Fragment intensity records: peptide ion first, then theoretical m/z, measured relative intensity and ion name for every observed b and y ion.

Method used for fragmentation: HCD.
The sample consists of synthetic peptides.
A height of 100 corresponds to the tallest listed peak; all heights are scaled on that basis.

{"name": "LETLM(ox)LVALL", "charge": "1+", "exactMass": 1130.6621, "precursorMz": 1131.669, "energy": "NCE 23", "m_z": [344.182, 604.301, 675.411, 717.385, 816.454, 887.491, 1000.575], "i": [2, 13, 5, 28, 60, 100, 100], "ion": ["b(3)", "b(5)", "y(6)", "b(6)", "b(7)", "b(8)", "b(9)"]}

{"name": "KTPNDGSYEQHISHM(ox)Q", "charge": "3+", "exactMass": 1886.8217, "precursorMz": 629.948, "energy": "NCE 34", "m_z": [147.076, 230.150, 294.112, 384.677, 431.171, 448.706, 513.227, 518.203, 556.273, 594.759, 613.294, 629.278, 631.287, 638.275, 666.786, 685.820, 700.326, 724.299, 729.336, 768.346, 781.320, 829.847, 863.389, 871.384, 880.371, 896.404, 992.432, 1025.447, 1120.491, 1188.510, 1275.542, 1332.564], "i": [47, 72, 100, 22, 41, 5, 4, 75, 12, 9, 4, 18, 44, 5, 28, 8, 10, 23, 11, 43, 36, 83, 16, 5, 19, 14, 13, 11, 13, 6, 5, 7], "ion": ["y(1)", "b(2)", "y(2)", "y(6)²⁺", "y(3)", "y(7)²⁺", "y(8)²⁺", "y(4)", "b(5)", "y(9)²⁺", "b(6)", "b(11)²⁺", "y(5)", "y(10)²⁺", "y(11)²⁺", "b(12)²⁺", "b(7)", "y(12)²⁺", "b(13)²⁺", "y(6)", "y(13)²⁺", "y(14)²⁺", "b(8)", "b(15)²⁺", "y(15)²⁺", "y(7)", "b(9)", "y(8)", "b(10)", "y(9)", "y(10)", "y(11)"]}

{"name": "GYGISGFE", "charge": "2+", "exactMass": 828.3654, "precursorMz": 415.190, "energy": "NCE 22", "m_z": [148.060, 221.092, 295.129, 535.251, 609.288, 682.320], "i": [100, 16, 35, 23, 40, 53], "ion": ["y(1)", "b(2)", "y(2)", "b(6)", "y(6)", "b(7)"]}

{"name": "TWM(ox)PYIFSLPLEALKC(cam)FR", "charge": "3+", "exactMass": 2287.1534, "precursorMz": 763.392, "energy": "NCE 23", "m_z": [175.119, 288.134, 322.187, 362.202, 397.721, 435.170, 462.242, 482.218, 532.222, 567.310, 610.313, 623.852, 667.368, 695.286, 723.397, 740.903, 794.434, 797.445, 808.370, 878.976, 923.477, 927.503, 955.438, 1001.020, 1036.561, 1133.614, 1155.554, 1246.698, 1333.730, 1480.798, 1593.882], "i": [1, 26, 1, 1, 1, 15, 1, 1, 1, 4, 1, 1, 3, 1, 1, 14, 1, 6, 2, 3, 1, 100, 1, 28, 1, 7, 1, 1, 1, 1, 1], "ion": ["y(1)", "b(2)", "y(2)", "y(5)²⁺", "y(6)²⁺", "b(3)", "y(7)²⁺", "y(3)", "b(4)", "y(9)²⁺", "y(4)", "y(10)²⁺", "y(11)²⁺", "b(5)", "y(5)", "y(12)²⁺", "y(6)", "y(13)²⁺", "b(6)", "y(14)²⁺", "y(7)", "y(15)²⁺", "b(7)", "y(16)²⁺", "y(8)", "y(9)", "b(9)", "y(10)", "y(11)", "y(12)", "y(13)"]}

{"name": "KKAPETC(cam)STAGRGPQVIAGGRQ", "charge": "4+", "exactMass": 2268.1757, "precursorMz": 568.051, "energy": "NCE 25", "m_z": [129.102, 147.076, 244.632, 301.174, 328.234, 408.208, 417.220, 451.724, 488.258, 502.247, 523.932, 537.766, 556.954, 594.649, 598.336, 601.342, 618.328, 633.855, 647.990, 671.669, 684.379, 714.367, 727.895, 785.394, 834.928], "i": [8, 100, 1, 1, 1, 2, 5, 1, 8, 2, 6, 2, 6, 2, 5, 3, 2, 6, 1, 2, 5, 3, 8, 3, 4], "ion": ["b(2)²⁺", "y(1)", "y(5)²⁺", "y(6)²⁺", "b(3)", "b(7)²⁺", "y(4)", "b(8)²⁺", "y(5)", "b(9)²⁺", "b(15)³⁺", "b(10)²⁺", "b(16)³⁺", "b(17)³⁺", "y(12)²⁺", "y(6)", "b(18)³⁺", "y(13)²⁺", "y(19)³⁺", "y(20)³⁺", "y(14)²⁺", "y(21)³⁺", "y(15)²⁺", "b(15)²⁺", "b(16)²⁺"]}

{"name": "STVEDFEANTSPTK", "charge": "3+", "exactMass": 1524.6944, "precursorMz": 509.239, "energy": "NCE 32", "m_z": [147.113, 189.087, 345.213, 417.198, 432.245, 533.293, 647.336, 679.293, 718.373, 808.336, 847.416, 1109.511], "i": [21, 50, 28, 26, 28, 41, 73, 17, 100, 15, 16, 17], "ion": ["y(1)", "b(2)", "y(3)", "b(4)", "y(4)", "y(5)", "y(6)", "b(6)", "y(7)", "b(7)", "y(8)", "y(10)"]}

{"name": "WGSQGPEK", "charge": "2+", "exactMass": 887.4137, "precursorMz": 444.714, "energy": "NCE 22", "m_z": [147.113, 244.108, 276.155, 323.164, 331.140, 373.208, 430.230, 459.199, 516.220, 558.288, 645.320, 702.342, 742.315], "i": [21, 21, 1, 1, 6, 9, 32, 5, 2, 12, 50, 100, 6], "ion": ["y(1)", "b(2)", "y(2)", "y(6)²⁺", "b(3)", "y(3)", "y(4)", "b(4)", "b(5)", "y(5)", "y(6)", "y(7)", "b(7)"]}

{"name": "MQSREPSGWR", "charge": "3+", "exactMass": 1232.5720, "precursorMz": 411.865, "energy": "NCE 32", "m_z": [175.119, 260.106, 301.656, 361.198, 418.220, 444.228, 487.744, 505.252, 551.773, 602.305, 632.282, 731.347], "i": [56, 4, 6, 4, 14, 4, 93, 18, 100, 42, 4, 9], "ion": ["y(1)", "b(2)", "y(5)²⁺", "y(2)", "y(3)", "y(7)²⁺", "y(8)²⁺", "y(4)", "y(9)²⁺", "y(5)", "b(5)", "y(6)"]}